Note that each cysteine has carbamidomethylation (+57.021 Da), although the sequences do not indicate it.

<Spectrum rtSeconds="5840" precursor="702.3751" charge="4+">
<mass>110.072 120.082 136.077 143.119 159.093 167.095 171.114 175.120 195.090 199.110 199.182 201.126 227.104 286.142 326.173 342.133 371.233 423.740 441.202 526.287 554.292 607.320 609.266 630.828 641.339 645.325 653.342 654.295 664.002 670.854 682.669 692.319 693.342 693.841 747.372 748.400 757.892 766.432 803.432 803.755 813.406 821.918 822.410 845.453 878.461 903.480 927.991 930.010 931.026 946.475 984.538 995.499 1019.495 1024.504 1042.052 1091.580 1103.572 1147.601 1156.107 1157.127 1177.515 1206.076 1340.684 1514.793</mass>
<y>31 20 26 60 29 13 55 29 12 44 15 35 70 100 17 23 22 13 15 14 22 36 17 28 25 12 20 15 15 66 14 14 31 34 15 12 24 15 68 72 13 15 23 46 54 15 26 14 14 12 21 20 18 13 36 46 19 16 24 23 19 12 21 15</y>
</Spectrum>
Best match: GLDIPEVDLVIQSSPPKDVESYIHR
ID confidence: firm
Close rivals: none in contention
Modifications: none; Chemical formula: C125H200N32O41; Monoisotopic mass: 2805.4549 Da; Intensity explained: 52%; Bonds covered: 14 of 24; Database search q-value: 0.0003; Observed mass: 2805.471 Da
Ion assignments: 175.120 y1 +R, 903.480 y7, 670.854 y11++, 757.892 y13++ +SS, 821.918 y14++ +Q, 878.461 y15++ +I, 927.991 y16++ +V, 984.538 y17++ +L, 1042.052 y18++ +D, 1091.580 y19++ +V, 1156.107 y20++ +E, 803.432 y21+++ +P, 171.114 b2 +GL, 286.142 b3 +D, 813.406 y14-NH3++, 1147.601 y20-NH3++, 607.320 b6-H2O, 143.119 a2, 199.110 internal PE-CO, 227.104 internal PE, 326.173 internal DIP, 441.202 internal PEVD, 110.072 Imm-H, 136.077 Imm-Y

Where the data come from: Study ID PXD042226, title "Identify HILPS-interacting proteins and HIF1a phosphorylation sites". The sample under study is from Homo sapiens. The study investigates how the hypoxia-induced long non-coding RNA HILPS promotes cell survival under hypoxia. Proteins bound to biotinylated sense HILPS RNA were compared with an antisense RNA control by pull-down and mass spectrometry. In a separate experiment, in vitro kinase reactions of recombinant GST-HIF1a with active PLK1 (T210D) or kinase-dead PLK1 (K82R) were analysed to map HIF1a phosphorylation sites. Sample details: material: RNA pull-down eluate; treatment: bait: biotinylated antisense HILPS RNA (control). The protease here was trypsin. Instrument: Q Exactive, HCD.